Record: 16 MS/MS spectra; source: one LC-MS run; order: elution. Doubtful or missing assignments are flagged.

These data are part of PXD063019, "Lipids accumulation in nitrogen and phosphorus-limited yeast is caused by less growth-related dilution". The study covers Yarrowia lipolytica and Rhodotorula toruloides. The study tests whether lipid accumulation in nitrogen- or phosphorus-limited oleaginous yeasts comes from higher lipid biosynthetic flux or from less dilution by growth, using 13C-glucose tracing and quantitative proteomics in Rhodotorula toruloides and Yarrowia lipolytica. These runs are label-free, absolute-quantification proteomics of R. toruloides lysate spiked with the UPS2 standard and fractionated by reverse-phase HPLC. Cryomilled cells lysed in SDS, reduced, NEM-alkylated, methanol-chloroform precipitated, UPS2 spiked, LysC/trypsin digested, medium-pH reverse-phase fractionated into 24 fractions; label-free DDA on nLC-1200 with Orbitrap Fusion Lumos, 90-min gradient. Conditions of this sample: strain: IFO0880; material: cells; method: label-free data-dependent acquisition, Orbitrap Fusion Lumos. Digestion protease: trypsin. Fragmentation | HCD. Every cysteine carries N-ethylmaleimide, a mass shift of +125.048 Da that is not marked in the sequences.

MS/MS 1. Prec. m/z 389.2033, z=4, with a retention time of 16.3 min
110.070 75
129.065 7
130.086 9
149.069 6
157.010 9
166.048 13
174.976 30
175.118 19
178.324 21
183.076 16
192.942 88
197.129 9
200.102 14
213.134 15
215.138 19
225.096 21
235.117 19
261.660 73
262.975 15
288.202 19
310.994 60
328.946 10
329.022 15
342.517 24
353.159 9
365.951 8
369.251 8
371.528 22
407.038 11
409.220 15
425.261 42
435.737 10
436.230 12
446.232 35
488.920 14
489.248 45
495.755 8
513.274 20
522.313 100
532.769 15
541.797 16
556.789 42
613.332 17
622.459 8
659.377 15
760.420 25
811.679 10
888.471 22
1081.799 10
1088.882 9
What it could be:
* AQELSHQTHPHLR (prob. 99%)
Modifications: none
Theoretical neutral mass: 1552.7859 Da
Backbone bonds with an ion: 11 of 12
Peaks accounted for: imm H 110.070; y1 175.118; b2-NH3 183.076; b2 200.102; y3²⁺ 213.134; int SH 225.096; int HP 235.117; y4²⁺ 261.660; y2 288.202; y8³⁺ 342.517; int SHQ 353.159; y9³⁺ 371.528; y10³⁺ 409.220; y3 425.261; y7-H2O²⁺ 435.737; y7-NH3²⁺ 436.230; y8²⁺ 513.274; y4 522.313; y9²⁺ 556.789; y10²⁺ 613.332; y5 659.377; y6 760.420; y7 888.471

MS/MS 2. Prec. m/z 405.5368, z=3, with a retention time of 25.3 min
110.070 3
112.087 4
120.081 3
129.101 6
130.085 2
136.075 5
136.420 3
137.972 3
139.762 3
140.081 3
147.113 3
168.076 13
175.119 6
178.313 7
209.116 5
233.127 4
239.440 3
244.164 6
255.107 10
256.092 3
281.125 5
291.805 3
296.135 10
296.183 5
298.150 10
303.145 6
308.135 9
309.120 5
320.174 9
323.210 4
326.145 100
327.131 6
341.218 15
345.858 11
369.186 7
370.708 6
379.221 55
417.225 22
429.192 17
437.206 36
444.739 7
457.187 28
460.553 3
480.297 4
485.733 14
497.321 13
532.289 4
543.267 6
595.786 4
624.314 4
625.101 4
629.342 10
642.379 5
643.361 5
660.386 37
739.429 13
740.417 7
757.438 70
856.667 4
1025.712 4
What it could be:
* [-17.0265]-QGSAMPYRPPK (prob. 99%)
Modifications: cyclisation to pyroglutamate on the N-terminus
Theoretical neutral mass: 1213.5914 Da
Backbone bonds with an ion: 8 of 10
Peaks accounted for: imm R-NH3 112.087; y1-H2O 129.101; y1-NH3 130.085; imm Y 136.075; y1 147.113; y2 244.164; b3 256.092; b4-H2O 309.120; y3-H2O 323.210; b4 327.131; y3 341.218; y6-NH3²⁺ 370.708; y6²⁺ 379.221; int PYR 417.225; b8-NH3²⁺ 429.192; y7²⁺ 444.739; y4-NH3 480.297; y4 497.321; y5-NH3 643.361; y5 660.386; y6-NH3 740.417; y6 757.438

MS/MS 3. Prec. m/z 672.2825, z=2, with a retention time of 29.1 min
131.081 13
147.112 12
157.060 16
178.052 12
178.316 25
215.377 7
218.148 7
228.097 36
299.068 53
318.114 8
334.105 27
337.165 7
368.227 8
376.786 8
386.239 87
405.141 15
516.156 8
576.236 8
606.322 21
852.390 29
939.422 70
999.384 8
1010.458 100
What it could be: unassigned

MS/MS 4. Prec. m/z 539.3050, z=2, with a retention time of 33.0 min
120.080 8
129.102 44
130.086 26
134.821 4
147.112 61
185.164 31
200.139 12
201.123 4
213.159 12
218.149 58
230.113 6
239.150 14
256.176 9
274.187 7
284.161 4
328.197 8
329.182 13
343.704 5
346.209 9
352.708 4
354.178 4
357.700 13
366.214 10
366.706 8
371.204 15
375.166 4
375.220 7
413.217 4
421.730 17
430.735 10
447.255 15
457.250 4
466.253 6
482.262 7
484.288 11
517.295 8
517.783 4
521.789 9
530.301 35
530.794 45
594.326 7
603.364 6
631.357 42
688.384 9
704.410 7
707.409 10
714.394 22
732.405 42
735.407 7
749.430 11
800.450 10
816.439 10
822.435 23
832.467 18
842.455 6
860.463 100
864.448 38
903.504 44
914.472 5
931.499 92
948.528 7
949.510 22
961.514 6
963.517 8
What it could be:
* VRDLFTQAK (prob. 99%)
Modifications: none
Theoretical neutral mass: 1076.5978 Da
Backbone bonds with an ion: 7 of 8
Peaks accounted for: imm F 120.080; y1-H2O 129.102; y1-NH3 130.086; y1 147.112; y2-H2O 200.139; y2-NH3 201.123; y2 218.149; int TQ 230.113; b2-NH3 239.150; b2 256.176; y3-H2O 328.197; y3-NH3 329.182; y3 346.209; b3-NH3 354.178; b6-H2O²⁺ 357.700; b6²⁺ 366.706; b3 371.204; b7-H2O²⁺ 421.730; b7²⁺ 430.735; y4 447.255; b8-H2O²⁺ 457.250; b8²⁺ 466.253; b4 484.288; p-H2O²⁺ 530.301; p-NH3²⁺ 530.794; y5 594.326; a5 603.364; b5 631.357; a6 704.410; y6 707.409; b6-H2O 714.394; b6 732.405; y7 822.435; a7 832.467; b7-H2O 842.455; b7 860.463; a8 903.504; b8-NH3 914.472; b8 931.499; y8-NH3 961.514

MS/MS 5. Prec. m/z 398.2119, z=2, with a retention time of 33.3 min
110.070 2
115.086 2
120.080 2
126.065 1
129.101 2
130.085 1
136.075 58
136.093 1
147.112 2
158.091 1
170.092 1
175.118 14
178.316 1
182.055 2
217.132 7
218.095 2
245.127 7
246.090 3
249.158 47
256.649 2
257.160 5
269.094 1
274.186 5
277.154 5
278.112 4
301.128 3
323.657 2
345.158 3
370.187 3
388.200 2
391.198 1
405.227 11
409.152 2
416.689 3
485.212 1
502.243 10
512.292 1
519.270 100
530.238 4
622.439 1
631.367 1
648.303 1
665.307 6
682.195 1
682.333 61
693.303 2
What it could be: not identified

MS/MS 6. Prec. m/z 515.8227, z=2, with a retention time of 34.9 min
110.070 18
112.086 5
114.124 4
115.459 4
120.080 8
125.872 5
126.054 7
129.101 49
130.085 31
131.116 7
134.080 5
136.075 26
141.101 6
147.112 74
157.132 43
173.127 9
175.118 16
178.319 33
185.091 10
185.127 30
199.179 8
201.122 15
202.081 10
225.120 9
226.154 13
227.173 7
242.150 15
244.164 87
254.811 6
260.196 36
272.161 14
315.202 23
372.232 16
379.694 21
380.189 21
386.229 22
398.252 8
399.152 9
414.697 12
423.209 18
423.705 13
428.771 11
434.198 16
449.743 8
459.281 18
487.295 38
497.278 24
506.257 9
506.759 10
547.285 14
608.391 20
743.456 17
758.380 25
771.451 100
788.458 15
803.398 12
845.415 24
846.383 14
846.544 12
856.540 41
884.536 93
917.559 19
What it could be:
* LAGRPIYLK (prob. 90%)
Modifications: none
Theoretical neutral mass: 1029.6335 Da
Backbone bonds with an ion: 7 of 8
Peaks accounted for: imm R-NH3 112.086; y1-H2O 129.101; y1-NH3 130.085; imm Y 136.075; y1 147.112; a2 157.132; b2 185.127; b3 242.150; y2 260.196; b7²⁺ 386.229; b4 398.252; y8²⁺ 459.281; b6 608.391; a7 743.456; b7 771.451; a8 856.540; b8 884.536; y8 917.559

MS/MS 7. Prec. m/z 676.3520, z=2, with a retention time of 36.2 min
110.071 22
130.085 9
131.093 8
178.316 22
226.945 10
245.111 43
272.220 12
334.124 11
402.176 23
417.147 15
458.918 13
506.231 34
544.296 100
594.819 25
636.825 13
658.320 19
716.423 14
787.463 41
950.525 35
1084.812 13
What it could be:
* YTHYATGLQGIK (prob. 90%)
Modifications: none
Theoretical neutral mass: 1350.6932 Da
Backbone bonds with an ion: 5 of 11
Peaks accounted for: imm H 110.071; y1-NH3 130.085; b3 402.176; y10²⁺ 544.296; y11²⁺ 594.819; y7 716.423; y8 787.463; y9 950.525

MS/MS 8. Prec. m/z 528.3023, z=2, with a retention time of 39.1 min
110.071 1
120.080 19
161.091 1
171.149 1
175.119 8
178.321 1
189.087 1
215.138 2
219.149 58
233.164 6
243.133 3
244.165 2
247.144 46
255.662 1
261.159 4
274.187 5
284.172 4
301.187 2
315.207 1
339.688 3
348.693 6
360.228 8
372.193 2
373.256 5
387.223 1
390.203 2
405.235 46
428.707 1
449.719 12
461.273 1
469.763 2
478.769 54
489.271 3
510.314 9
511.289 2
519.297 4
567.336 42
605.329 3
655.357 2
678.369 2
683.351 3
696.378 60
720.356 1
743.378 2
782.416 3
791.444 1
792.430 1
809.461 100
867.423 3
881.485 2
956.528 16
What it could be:
* VFLEGHVVR (prob. 99%)
Modifications: none
Theoretical neutral mass: 1054.5924 Da
Backbone bonds with an ion: 8 of 8
Peaks accounted for: imm H 110.071; imm F 120.080; y1 175.119; int LE-CO 215.138; a2 219.149; int FL-CO 233.164; int LE 243.133; b2 247.144; y4²⁺ 255.662; int FL 261.159; y2 274.187; y5²⁺ 284.172; y6-H2O²⁺ 339.688; y6²⁺ 348.693; b3 360.228; int FLE-H2O 372.193; y3 373.256; int FLE 390.203; y7²⁺ 405.235; a4 461.273; y8-H2O²⁺ 469.763; y8²⁺ 478.769; b4 489.271; y4 510.314; p-H2O²⁺ 519.297; y5 567.336; a6 655.357; y6-H2O 678.369; b6 683.351; y6 696.378; b7 782.416; y7-NH3 792.430; y7 809.461; b8 881.485; y8 956.528

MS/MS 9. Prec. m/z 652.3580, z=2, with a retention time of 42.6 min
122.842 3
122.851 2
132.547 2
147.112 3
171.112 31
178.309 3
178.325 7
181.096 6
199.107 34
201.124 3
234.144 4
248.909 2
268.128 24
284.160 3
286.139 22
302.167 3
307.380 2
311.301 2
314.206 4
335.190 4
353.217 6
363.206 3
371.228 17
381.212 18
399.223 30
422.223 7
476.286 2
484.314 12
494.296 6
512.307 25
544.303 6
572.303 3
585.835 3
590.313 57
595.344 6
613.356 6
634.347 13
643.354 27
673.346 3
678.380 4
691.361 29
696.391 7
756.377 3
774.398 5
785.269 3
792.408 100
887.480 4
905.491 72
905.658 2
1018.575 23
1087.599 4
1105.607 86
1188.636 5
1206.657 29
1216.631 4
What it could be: no reliable match

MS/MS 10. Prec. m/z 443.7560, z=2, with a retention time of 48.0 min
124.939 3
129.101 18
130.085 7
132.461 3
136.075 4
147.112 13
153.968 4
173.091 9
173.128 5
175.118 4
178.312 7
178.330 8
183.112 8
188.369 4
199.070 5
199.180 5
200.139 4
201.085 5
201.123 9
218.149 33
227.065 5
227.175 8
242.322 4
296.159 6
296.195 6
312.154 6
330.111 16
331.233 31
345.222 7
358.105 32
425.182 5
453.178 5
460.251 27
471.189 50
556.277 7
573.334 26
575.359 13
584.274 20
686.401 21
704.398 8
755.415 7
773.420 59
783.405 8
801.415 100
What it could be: no peptide assigned

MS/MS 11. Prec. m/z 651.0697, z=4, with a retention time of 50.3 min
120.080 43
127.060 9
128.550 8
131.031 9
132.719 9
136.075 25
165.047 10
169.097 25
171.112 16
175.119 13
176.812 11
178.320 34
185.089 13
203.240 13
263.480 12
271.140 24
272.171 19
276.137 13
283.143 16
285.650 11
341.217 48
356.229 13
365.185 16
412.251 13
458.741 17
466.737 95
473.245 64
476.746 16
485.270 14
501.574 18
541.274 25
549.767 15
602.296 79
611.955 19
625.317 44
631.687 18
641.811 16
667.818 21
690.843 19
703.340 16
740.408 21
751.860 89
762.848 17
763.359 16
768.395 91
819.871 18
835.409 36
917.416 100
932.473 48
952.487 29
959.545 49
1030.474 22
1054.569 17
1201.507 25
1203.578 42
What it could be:
* RTGSAPPTPSFPAMPSSPPSPQHNR (prob. 90%)
Modifications: none
Theoretical neutral mass: 2600.2554 Da
Backbone bonds with an ion: 11 of 24
Peaks accounted for: imm F 120.080; int AP 169.097; y1 175.119; b6²⁺ 285.650; y8²⁺ 466.737; b5 473.245; b10²⁺ 476.746; y14³⁺ 501.574; b11-H2O²⁺ 541.274; y11²⁺ 602.296; y17³⁺ 611.955; b13-H2O²⁺ 625.317; y12²⁺ 667.818; b14-H2O²⁺ 690.843; y13²⁺ 703.340; a8 740.408; y14²⁺ 751.860; b8 768.395; y7 835.409; y8 932.473; b10 952.487; y11 1203.578

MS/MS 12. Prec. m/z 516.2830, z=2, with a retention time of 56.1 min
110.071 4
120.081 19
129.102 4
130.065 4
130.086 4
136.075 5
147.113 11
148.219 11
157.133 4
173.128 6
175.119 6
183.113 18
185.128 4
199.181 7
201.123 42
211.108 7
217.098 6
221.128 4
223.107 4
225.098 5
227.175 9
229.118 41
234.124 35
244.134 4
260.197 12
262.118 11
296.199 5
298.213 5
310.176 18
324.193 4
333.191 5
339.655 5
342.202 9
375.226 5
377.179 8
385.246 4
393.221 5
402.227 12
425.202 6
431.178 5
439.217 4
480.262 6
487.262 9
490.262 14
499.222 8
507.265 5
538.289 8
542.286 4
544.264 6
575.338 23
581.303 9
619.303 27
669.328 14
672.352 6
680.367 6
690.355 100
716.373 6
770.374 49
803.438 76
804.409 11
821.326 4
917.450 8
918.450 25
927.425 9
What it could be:
* EVIDSLDLK (prob. 95%)
Modifications: none
Theoretical neutral mass: 1030.5546 Da
Backbone bonds with an ion: 7 of 8
Peaks accounted for: y1-H2O 129.102; y1-NH3 130.086; y1 147.113; a2 201.123; b2-H2O 211.108; b2 229.118; y2 260.197; b3-H2O 324.193; b3 342.202; y3 375.226; y7-H2O²⁺ 393.221; y7²⁺ 402.227; int DSLD 431.178; b4-H2O 439.217; b5 544.264; y5 575.338; y6-H2O 672.352; y6 690.355; y7 803.438

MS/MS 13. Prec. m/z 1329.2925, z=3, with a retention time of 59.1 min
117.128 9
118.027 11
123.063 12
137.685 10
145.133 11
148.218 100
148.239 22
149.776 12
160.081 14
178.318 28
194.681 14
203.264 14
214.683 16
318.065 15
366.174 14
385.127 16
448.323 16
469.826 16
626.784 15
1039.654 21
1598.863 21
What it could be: none found

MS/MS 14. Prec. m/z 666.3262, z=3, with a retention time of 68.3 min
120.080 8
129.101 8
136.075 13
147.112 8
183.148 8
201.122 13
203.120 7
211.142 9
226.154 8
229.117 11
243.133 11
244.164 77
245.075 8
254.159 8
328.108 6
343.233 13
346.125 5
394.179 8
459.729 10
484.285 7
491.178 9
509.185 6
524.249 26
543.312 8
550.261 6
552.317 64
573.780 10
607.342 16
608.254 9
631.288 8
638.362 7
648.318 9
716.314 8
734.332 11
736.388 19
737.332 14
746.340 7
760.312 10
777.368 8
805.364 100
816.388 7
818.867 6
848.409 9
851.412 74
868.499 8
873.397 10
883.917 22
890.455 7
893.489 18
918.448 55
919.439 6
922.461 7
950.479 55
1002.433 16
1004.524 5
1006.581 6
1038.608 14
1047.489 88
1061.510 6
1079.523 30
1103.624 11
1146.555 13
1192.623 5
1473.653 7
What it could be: unidentified

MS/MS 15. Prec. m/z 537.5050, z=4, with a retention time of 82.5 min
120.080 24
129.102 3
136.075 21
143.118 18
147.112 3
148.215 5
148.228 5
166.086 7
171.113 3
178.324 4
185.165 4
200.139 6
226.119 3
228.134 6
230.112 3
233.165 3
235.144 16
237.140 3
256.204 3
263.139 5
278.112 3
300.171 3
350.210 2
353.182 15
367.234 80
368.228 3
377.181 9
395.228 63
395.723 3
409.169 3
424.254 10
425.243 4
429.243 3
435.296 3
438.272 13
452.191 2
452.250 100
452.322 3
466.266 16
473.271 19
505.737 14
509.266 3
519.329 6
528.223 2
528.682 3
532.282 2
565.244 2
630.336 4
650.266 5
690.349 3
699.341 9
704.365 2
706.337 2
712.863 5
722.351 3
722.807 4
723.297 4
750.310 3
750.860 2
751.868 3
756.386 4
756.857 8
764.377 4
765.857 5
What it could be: not identified

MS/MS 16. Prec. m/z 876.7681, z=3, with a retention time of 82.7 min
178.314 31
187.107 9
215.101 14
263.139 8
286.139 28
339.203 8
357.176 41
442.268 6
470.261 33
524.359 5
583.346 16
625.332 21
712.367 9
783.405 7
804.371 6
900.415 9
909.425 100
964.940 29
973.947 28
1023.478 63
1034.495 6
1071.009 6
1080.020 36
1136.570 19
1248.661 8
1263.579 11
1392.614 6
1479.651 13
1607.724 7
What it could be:
* DVAALIVEPIQSEGGDNHASPSFFK (prob. 99%)
Modifications: none
Theoretical neutral mass: 2627.2867 Da
Backbone bonds with an ion: 15 of 24
Peaks accounted for: a2 187.107; b2 215.101; b3 286.139; int PIQ 339.203; b4 357.176; a5 442.268; b5 470.261; b6 583.346; y5 625.332; y6 712.367; y7 783.405; y15²⁺ 804.371; y17-H2O²⁺ 900.415; y17²⁺ 909.425; y18-H2O²⁺ 964.940; y18²⁺ 973.947; y19²⁺ 1023.478; y9 1034.495; y20-H2O²⁺ 1071.009; y20²⁺ 1080.020; y21²⁺ 1136.570; y12 1263.579; y13 1392.614; y14 1479.651; y15 1607.724